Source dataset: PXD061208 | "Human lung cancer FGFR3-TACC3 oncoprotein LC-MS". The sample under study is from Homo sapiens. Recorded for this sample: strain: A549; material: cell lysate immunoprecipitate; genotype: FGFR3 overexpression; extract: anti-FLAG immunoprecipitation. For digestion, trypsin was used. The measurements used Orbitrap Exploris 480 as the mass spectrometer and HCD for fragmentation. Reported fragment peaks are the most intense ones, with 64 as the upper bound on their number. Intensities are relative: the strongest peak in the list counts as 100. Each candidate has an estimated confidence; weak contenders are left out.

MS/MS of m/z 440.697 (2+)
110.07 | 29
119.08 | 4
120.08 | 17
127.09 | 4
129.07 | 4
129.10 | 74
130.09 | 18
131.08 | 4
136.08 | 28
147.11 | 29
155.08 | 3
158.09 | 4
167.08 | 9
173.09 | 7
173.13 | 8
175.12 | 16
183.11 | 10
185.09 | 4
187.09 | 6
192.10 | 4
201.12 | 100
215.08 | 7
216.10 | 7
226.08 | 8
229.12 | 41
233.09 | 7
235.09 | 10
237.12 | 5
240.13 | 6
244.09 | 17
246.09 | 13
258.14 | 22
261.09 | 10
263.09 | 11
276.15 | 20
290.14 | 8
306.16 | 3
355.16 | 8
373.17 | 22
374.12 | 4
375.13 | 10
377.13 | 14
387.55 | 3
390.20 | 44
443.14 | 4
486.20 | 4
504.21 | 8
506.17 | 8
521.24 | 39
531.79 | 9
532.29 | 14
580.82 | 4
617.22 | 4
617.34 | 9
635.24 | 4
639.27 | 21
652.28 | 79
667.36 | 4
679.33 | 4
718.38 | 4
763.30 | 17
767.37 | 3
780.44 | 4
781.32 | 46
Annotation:
147.11,y1 +K
276.15,y2 +E
390.20,y3 +N
521.24,y4 +M
652.28,y5 +M
781.32,y6 +E
229.12,b2 +VE
129.10,y1-H2O
130.09,y1-NH3
258.14,y2-H2O
373.17,y3-NH3
504.21,y4-NH3
763.30,y6-H2O
201.12,a2
216.10,internal-NE-CO
226.08,internal-NE-H2O
233.09,internal-EM-CO
235.09,internal-MM-CO
244.09,internal-NE
246.09,internal-MN
261.09,internal-EM
263.09,internal-MM
375.13,internal-MNE
377.13,internal-MMN
506.17,internal-EMMN
Best hit: VEMMNEK
Certainty: 99%
Theoretical neutral mass: 879.3830 Da; Explained intensity: 69%; Bond coverage: 6 of 6; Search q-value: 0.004; Protein match: Cytoplasmic 60S subunit biogenesis factor ZNF622 (ZNF622, Q969S3); Location: 106-112; Taxon: Homo sapiens